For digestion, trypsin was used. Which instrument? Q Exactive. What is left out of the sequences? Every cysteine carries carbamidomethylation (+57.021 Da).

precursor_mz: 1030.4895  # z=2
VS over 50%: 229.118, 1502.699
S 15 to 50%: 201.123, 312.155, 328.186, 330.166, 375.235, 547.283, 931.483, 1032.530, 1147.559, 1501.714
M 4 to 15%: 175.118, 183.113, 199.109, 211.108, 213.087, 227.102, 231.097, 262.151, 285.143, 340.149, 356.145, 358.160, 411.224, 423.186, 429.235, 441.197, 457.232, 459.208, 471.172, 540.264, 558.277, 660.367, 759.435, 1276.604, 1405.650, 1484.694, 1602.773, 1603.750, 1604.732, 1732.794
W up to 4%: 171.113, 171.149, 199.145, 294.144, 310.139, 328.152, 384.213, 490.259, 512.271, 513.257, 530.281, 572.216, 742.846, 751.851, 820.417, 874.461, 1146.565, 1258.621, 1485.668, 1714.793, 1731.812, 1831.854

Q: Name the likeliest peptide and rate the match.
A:
  VEVETPEEN[Deamidated]TGDVIGDLSR (high, 99%)

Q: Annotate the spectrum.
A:
* 229.118 = b2
* 1502.699 = y14
* 1032.530 = y10
* 201.123 = a2
* 328.186 = b3
* 547.283 = y5
* 1147.559 = y11
* 330.166 = internal-VET
* 375.235 = y3
* 931.483 = y9
* 312.155 = internal-VET-H2O
* 759.435 = y7
* 1603.750 = y15
* 660.367 = y6
* 457.232 = b4
* 459.208 = internal-EVET
* 1276.604 = y12
* 356.145 = internal-PEE
* 558.277 = b5
* 213.087 = internal-ET-H2O
* 227.102 = internal-PE
* 429.235 = a4
* 231.097 = internal-ET
* 540.264 = b5-H2O
* 175.118 = y1
* 262.151 = y2
* 358.160 = internal-EVE
* 199.109 = internal-TP
* 1732.794 = y16
* 471.172 = internal-PEEN[Deamidated]
* 211.108 = b2-H2O
* 1405.650 = y13
* 1484.694 = y14-H2O
* 340.149 = internal-EVE-H2O
* 751.851 = y14 2+
* 874.461 = y8
* 490.259 = y4
* 1485.668 = y14-NH3
* 328.152 = internal-ETP
* 530.281 = a5
* 310.139 = internal-ETP-H2O
* 1831.854 = y17
* 171.113 = internal-IG
* 742.846 = y14-H2O 2+
* 572.216 = internal-PEEN[Deamidated]T

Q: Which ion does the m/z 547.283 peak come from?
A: m/z 547.283: y5, the last 5 residues (GDLSR), charge 1+.

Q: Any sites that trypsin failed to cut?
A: No missed cleavages.